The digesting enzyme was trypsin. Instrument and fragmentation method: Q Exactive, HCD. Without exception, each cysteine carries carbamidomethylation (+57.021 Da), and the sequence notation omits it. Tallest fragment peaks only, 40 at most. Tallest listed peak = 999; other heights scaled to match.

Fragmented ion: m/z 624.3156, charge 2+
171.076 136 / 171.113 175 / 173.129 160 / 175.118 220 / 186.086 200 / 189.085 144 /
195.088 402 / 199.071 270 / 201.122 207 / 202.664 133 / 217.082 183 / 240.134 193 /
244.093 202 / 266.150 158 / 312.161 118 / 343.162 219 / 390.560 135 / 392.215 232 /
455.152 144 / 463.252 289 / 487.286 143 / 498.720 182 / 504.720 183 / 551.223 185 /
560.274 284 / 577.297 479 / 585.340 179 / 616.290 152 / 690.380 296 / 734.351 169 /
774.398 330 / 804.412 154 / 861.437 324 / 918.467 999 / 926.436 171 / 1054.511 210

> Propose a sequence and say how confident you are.
#1 ESLGGNINAGTSK	high

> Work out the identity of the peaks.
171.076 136 n/a / 171.113 175 internal-LG / 173.129 160 internal-SL-CO / 175.118 220 n/a / 186.086 200 internal-NA / 189.085 144 a2 /
195.088 402 n/a / 199.071 270 b2-H2O / 201.122 207 internal-SL / 202.664 133 n/a / 217.082 183 b2 / 240.134 193 n/a /
244.093 202 n/a / 266.150 158 n/a / 312.161 118 n/a / 343.162 219 n/a / 390.560 135 n/a / 392.215 232 y4 /
455.152 144 n/a / 463.252 289 y5 / 487.286 143 n/a / 498.720 182 n/a / 504.720 183 n/a / 551.223 185 n/a /
560.274 284 y6-NH3 / 577.297 479 y6 / 585.340 179 n/a / 616.290 152 n/a / 690.380 296 y7 / 734.351 169 n/a /
774.398 330 n/a / 804.412 154 n/a / 861.437 324 y9 / 918.467 999 y10 / 926.436 171 n/a / 1054.511 210 n/a

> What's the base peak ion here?
For m/z 918.467, the assignment is y10: the last 10 residues (GGNINAGTSK), charge 1+.